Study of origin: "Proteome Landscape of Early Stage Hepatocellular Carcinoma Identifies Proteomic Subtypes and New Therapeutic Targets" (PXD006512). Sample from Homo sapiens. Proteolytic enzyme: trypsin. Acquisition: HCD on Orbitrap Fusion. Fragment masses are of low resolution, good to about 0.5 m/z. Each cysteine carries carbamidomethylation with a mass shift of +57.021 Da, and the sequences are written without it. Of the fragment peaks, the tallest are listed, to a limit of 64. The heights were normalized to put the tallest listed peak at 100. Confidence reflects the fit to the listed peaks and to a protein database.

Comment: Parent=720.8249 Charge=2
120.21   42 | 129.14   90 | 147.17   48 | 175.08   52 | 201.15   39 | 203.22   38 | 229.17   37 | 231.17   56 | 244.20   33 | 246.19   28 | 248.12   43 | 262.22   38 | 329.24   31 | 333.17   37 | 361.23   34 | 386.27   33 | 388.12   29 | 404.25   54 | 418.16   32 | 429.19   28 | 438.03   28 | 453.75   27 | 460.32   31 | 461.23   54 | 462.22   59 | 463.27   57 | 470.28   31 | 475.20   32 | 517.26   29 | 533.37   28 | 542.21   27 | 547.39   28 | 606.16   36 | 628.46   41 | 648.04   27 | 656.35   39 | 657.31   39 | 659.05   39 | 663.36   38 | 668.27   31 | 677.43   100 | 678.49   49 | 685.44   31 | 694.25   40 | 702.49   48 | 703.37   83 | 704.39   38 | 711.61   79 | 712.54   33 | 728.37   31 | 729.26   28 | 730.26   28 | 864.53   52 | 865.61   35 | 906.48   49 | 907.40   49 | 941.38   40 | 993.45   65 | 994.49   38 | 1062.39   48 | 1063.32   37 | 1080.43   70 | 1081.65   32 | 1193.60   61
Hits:
  SCLSSQDSVNTSR: almost certain, 99%
Monoisotopic mass: 1439.6311 Da
Precursor error: +2.9 ppm
Bond coverage: 8 of 12
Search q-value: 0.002
Source protein: Cordon-bleu protein-like 1 (COBLL1, Q53SF7)
Residues: 643-655
Species: Homo sapiens
Specificity: one end was not made by the enzyme
Order taken from the database: Q6-D7, S8-T11
What each peak is: 175.08 [y1]; 262.22 [y2]; 663.36 [y6]; 906.48 [y8]; 453.75 [y8^2]; 993.45 [y9]; 1080.43 [y10]; 1193.60 [y11]; 677.43 [y12^2]; 248.12 [b2]; 361.23 [b3]; 517.26 [b5-H2O]; 333.17 [a3]; 711.61 [prec-H2O^2]; 994.49 [y9 M+1]